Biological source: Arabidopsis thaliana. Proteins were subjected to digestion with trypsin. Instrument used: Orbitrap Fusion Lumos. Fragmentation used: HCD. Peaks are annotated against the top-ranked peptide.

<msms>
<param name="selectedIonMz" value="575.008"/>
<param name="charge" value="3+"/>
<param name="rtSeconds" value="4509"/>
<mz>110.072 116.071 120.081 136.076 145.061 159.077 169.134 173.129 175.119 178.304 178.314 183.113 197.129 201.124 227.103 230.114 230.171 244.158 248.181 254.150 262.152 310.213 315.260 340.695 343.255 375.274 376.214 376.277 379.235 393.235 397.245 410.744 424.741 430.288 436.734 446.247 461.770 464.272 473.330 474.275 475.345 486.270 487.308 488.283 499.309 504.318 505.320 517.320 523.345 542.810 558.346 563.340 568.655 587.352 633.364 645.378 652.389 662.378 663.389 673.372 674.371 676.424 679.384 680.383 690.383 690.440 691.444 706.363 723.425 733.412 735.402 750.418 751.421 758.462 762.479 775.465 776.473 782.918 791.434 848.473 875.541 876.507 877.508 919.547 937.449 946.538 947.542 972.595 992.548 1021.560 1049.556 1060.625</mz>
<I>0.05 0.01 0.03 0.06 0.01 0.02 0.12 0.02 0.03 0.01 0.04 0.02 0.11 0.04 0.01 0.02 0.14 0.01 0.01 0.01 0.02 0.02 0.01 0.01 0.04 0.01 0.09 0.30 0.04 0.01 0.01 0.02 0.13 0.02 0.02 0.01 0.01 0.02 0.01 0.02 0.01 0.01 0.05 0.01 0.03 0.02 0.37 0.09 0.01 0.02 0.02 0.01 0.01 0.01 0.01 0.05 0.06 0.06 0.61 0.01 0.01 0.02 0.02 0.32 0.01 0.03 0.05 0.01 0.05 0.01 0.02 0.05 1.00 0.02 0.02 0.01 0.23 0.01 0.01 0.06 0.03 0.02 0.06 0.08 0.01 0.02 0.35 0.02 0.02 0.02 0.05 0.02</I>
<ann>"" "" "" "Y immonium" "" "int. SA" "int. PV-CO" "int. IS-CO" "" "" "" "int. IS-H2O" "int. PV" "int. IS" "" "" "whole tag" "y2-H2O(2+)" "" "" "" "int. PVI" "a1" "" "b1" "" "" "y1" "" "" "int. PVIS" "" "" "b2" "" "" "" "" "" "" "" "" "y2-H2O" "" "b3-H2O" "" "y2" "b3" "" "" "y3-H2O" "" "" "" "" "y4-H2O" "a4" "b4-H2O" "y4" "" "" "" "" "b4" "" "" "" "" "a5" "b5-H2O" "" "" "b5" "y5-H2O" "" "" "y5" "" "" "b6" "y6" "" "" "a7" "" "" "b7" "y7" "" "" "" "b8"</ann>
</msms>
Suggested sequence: [TMT6plex]-LSSYAPVISAEK[TMT6plex] (0.99)
Mods: a TMT 6/10/11-plex tag on the N-terminus and a TMT 6/10/11-plex tag on K12 | Elemental formula: C73[13C]8H133N15[15N]2O23 | Monoisotopic mass: 1721.9969 Da | Share of listed intensity explained: 78% | Backbone bonds with an ion: 10 of 11 | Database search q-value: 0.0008